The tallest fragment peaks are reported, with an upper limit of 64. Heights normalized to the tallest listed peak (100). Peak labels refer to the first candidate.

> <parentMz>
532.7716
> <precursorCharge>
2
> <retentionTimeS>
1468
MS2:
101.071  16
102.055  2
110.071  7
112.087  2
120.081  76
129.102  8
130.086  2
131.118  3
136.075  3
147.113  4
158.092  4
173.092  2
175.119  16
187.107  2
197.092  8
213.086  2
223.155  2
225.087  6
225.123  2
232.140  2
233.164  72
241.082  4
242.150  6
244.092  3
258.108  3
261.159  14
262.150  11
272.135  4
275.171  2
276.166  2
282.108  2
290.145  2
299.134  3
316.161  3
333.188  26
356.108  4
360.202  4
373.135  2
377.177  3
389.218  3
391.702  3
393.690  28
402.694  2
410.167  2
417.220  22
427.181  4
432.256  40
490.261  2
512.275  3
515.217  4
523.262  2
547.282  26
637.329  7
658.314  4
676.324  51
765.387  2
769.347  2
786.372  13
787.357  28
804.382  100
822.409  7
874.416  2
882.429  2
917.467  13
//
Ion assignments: 175.119 (y1 +R) | 276.166 (y2 +T) | 333.188 (y3 +G) | 432.256 (y4 +V) | 547.282 (y5 +D) | 676.324 (y6 +E) | 804.382 (y7 +Q) | 402.694 (y7++) | 917.467 (y8 +L) | 261.159 (b2 +FL) | 389.218 (b3 +Q) | 158.092 (y1-NH3) | 316.161 (y3-NH3) | 658.314 (y6-H2O) | 786.372 (y7-H2O) | 787.357 (y7-NH3) | 393.690 (y7-H2O++) | 233.164 (a2) | 242.150 (internal LQ) | 258.108 (internal QE) | 373.135 (internal QED) | 101.071 (Imm-Q) | 102.055 (Imm-E) | 112.087 (Imm-R-NH3) | 120.081 (Imm-F)
Sequence: FLQEDVGTR - high, 99%
Mods: none; Formula: C46H73N13O16; Precursor error: -1.1 ppm; Explained intensity: 78%; Species: Homo sapiens; Stretches of unproven order: none

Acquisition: The analysed material came from Homo sapiens. Sample details: material: right atrium biopsy; clinical group: mitral valve regurgitation; fraction: 11. The digestion used trypsin. Instrument and fragmentation method: Q Exactive, HCD.